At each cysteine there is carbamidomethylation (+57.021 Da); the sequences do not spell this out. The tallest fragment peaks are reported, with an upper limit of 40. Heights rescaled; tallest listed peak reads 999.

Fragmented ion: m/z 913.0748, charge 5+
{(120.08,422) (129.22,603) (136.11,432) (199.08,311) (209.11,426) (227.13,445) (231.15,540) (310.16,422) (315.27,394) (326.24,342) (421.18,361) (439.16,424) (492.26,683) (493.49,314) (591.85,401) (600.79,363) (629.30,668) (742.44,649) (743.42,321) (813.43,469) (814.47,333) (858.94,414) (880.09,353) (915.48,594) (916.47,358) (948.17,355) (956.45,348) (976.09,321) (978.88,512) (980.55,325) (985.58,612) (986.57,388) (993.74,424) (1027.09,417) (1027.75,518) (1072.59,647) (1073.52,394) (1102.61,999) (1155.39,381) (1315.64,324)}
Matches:
1. EPTESTQQLNKPEVLEVTLN[+0.9840]RPFLFAVYDQSATALHFLGR isolated at M+1, probability 0.70
2. EPTESTQ[+0.9840]QLNKPEVLEVTLNRPFLFAVYDQSATALHFLGR isolated at M+1, probability 0.15
Protein: Angiotensinogen (AGT, P01019)
Residues: 429-468
Organism: Homo sapiens
Measured neutral mass: 4560.338 Da (M+1 peak)
Ions assigned (top candidate): 120.08 Imm-F | 136.11 Imm-Y | 199.08 a(2) | 209.11 b(2)-H2O | 227.13 b(2) | 310.16 b(3)-H2O | 315.27 y(5)++ | 439.16 b(4)-H2O | 492.26 y(4) | 600.79 y(11)++ | 629.30 y(5) | 742.44 y(6) | 743.42 y(6) 13C | 813.43 y(7) | 956.45 y(25)+++ | 985.58 y(9) | 986.57 y(9) 13C | 1027.09 y(27)+++ | 1072.59 y(10) | 1073.52 y(10) 13C | 1102.61 y(29)+++ | 1155.39 y(20)++ | 1315.64 y(12)

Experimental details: The sample originates from Homo sapiens. Recorded for this sample: material: cerebrospinal fluid. Enzyme: trypsin. MS2 spectra: HCD, acquired on Orbitrap Fusion Lumos. Expect fragment mass errors of up to 0.5 m/z.